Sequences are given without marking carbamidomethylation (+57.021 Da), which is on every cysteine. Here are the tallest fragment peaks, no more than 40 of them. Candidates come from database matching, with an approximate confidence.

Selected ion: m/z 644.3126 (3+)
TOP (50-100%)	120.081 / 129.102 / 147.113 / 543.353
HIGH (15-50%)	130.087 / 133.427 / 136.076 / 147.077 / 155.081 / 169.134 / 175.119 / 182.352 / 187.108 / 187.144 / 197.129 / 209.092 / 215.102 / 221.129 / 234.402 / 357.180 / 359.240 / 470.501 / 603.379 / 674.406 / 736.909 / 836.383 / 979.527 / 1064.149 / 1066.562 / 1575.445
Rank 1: TFGCGSAIASSSMATEIIK
Assignment confidence: 90%
Modified residues: only the fixed ones
Molecular formula: C81H135N21O29S2
Precursor mass error: -0.8 ppm
Share of listed intensity explained: 48%
Bond coverage: 6 of 18
Neutral mass: 1929.916 Da
Order not fixed by the main ion series: T1-A9, S11-M13, T15-E16
Fragment matches: y1 at 147.113 | y3++ at 187.144 | y5 at 603.379 | y6 at 674.406 | y9 at 979.527 | y10 at 1066.562 | y1-H2O at 129.102 | y1-NH3 at 130.087 | a2 at 221.129 | F immonium at 120.081

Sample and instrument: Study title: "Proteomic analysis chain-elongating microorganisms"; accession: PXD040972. A chain-elongating enrichment culture dominated by Clostridium kluyveri was grown in batch bioreactors with ethanol as the only substrate (or with added acetate or butyrate) to test whether the catabolic stoichiometry shifts, for example to direct ethanol-to-hexanoate conversion. Whole-cell shotgun proteomics compared biomass from the inoculum with samples taken at the start of later metabolic phases of the ethanol-only batch, each injected in technical replicate. Conditions of this sample: organism: Clostridium kluyveri-dominated enrichment culture; material: cell pellet; medium: mineral medium. Peptides were produced with trypsin as the protease. Spectra from Q Exactive, fragmentation method HCD.